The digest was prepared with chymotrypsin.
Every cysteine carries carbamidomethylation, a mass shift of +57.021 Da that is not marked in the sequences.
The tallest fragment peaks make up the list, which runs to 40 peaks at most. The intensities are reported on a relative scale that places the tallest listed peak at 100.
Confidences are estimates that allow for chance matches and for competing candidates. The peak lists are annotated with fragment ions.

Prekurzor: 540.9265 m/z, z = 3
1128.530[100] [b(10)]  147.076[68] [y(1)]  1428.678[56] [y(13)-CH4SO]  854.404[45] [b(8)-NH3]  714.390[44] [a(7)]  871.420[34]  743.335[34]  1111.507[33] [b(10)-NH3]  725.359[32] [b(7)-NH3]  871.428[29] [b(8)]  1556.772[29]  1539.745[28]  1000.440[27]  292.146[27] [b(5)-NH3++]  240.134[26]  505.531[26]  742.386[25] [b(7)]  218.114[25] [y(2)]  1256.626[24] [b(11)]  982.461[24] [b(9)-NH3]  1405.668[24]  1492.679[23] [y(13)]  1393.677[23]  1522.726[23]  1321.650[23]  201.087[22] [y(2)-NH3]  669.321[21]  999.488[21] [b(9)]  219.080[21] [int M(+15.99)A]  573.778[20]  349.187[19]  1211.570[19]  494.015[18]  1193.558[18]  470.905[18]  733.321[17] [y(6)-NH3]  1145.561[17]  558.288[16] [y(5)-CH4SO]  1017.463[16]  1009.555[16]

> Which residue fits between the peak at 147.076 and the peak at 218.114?
The spacing of 71.038 matches alanine (A), whose residue mass is 71.037.

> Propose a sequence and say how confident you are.
KAERDAAEQEKM(+15.99)AQ
Certainty: confident, 99%
Other contenders: none

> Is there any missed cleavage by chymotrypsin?
It has none.

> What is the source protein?
DnaJ homolog dnj-2 (dnj-2, Q17433), residues 301 to 314 (other genes whose proteins hold it: 1).

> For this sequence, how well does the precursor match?
m/z (calc) = 540.9264; error = +0.2 ppm.

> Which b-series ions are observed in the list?
b7, b8, b9, b10 and b11.